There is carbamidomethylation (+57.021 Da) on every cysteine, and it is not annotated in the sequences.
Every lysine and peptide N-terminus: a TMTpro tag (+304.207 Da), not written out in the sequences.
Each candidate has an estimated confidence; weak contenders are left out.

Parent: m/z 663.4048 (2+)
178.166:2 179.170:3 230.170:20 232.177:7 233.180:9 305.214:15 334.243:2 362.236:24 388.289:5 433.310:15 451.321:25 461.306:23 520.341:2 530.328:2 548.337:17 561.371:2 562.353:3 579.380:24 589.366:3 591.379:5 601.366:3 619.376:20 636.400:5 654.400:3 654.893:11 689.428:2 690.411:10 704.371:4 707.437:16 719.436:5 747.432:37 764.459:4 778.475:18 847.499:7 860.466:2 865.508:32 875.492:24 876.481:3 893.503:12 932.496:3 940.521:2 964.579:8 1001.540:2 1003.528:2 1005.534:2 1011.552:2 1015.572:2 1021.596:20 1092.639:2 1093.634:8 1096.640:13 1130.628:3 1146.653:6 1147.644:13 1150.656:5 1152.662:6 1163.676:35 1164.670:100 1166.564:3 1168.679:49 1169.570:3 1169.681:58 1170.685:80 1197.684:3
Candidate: GVSAQQK (0.99)
Mods: only the fixed ones; Formula: C45[13C]14H102N12[15N]4O17; Theoretical neutral mass: 1324.7960 Da; Error: -0.7 ppm; Explained intensity: 42%; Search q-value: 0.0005; Protein: Protein phosphatase 1 regulatory subunit 29 (Elfn2, Q68FM6); Protein positions: 816-822; Species: Mus musculus; Neutral mass: 1324.795 Da; Order not shown by the fragments: none
Explained peaks:
451.321 → y1
579.380 → y2
707.437 → y3
778.475 → y4
865.508 → y5
964.579 → y6
362.236 → b1
461.306 → b2
548.337 → b3
619.376 → b4
747.432 → b5
875.492 → b6
561.371 → y2-H2O
562.353 → y2-NH3
689.428 → y3-H2O
690.411 → y3-NH3
847.499 → y5-H2O
530.328 → b3-H2O
601.366 → b4-H2O
334.243 → a1
433.310 → a2
520.341 → a3
591.379 → a4
719.436 → a5
654.400 → parent-H2O^2
654.893 → parent-NH3^2
305.214 → cleaved tag

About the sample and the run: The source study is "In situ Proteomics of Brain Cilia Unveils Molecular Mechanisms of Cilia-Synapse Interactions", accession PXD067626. The sample was sourced from Mus musculus. The sample: extract: streptavidin-enriched biotinylated proteins; fraction: fraction 7. The proteins underwent trypsin digestion. The data were collected using HCD fragmentation.